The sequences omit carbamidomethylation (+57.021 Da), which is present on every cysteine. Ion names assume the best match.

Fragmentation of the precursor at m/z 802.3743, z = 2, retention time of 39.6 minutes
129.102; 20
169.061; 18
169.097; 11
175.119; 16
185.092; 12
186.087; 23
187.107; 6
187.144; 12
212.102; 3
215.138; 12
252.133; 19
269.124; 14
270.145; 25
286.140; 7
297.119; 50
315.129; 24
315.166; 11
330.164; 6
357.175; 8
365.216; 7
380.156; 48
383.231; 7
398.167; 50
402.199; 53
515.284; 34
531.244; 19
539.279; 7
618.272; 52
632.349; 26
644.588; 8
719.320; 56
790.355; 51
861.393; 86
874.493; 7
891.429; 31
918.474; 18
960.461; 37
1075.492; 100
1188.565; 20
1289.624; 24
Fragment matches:
- y3, 315.166
- y4, 402.199
- y5, 531.244
- y6, 618.272
- y7, 719.320
- y8, 790.355
- y9, 861.393
- y10, 960.461
- y11, 1075.492
- y12, 1188.565
- y13, 1289.624
- b3, 315.129
- y1-H2O, 129.102
- b2-H2O, 169.061
- b3-H2O, 297.119
- b4-H2O, 398.167
- internal-GQ, 186.087
- internal-TI-CO, 187.144
- internal-TI, 215.138
- internal-DVA, 286.140
- internal-TID, 330.164
- internal-DVAA, 357.175
Possible sequences: {"EGQTIDVAATSESN[-17.0265]AK": 0.75}
Precursor neutral mass: 1602.734 Da

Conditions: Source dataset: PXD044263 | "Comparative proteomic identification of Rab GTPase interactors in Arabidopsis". Organism: Arabidopsis thaliana. Sample details: strain: Col-0; material: roots; treatment: naphthyl acetic acid; dose: 5 µM; time: 3 days after treatment (17 days growth); medium: 0.3x Murashige and Skoog, 1% sucrose, liquid; extract: anti-GFP co-immunoprecipitation of crosslinked microsomes. enzyme=trypsin. Tandem mass spectra were obtained on Q Exactive.